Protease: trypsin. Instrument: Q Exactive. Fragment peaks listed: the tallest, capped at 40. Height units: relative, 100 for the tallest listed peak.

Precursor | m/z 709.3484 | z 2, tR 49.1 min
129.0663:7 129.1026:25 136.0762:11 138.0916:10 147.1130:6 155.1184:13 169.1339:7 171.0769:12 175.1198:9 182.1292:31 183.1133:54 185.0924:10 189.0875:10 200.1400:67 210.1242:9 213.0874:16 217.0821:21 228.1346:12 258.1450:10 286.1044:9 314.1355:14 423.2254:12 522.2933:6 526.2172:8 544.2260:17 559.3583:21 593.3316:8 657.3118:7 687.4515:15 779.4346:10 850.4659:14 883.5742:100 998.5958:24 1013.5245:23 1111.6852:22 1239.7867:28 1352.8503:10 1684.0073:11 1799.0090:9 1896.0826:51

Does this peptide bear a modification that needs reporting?
No, none to report.

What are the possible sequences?
TDSTYASVAVFEK 0.99

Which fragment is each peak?
129.1026 (y1-H2O); 136.0762 (Y immonium); 147.1130 (y1); 189.0875 (a2); 217.0821 (b2); 258.1450 (y2-H2O); 286.1044 (b3-H2O); 423.2254 (y3); 522.2933 (y4); 593.3316 (y5); 779.4346 (y7); 850.4659 (y8); 1013.5245 (y9)
Probable co-eluting peptide: QVPDTTEIKLDPVKGTLIR [z=3] - 175.1198 (y1); 228.1346 (b2); 559.3583 (y5); 687.4515 (y6); 883.5742 (y8); 998.5958 (y9); 1111.6852 (y10); 1239.7867 (y11); 1684.0073 (y15); 1896.0826 (y17)